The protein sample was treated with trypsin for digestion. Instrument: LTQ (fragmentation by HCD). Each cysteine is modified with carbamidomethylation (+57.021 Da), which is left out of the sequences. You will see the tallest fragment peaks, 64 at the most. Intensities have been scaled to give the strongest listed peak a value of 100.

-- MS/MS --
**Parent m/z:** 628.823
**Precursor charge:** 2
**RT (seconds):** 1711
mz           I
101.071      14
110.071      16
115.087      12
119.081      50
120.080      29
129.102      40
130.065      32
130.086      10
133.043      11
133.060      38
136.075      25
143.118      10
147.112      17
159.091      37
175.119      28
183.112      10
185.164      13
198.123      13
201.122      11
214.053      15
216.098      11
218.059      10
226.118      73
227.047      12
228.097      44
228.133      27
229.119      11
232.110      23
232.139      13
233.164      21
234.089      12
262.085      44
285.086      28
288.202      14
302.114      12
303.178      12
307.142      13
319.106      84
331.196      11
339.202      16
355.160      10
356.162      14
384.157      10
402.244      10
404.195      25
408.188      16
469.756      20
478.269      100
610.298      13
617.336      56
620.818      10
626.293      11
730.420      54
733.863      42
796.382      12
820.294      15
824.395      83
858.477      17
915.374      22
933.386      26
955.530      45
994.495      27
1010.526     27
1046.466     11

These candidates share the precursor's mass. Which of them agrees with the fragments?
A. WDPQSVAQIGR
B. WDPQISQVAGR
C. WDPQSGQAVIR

Candidate B, WDPQISQVAGR. Matched b and y ions by option: 7 for A, 10 for B and 7 for C.

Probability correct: 99%
Peak identities: 478.269 is y9^2, 617.336 is y6, 730.420 is y7, 955.530 is y9, 159.091 is Imm-W, 175.119 is y1, 228.133 is int(VAG), 469.756 is y9-NH3^2, 858.477 is y8, 339.202 is int(PQI), 101.071 is Imm-Q, 232.139 is y2, 303.178 is y3, 302.114 is b2, 402.244 is y4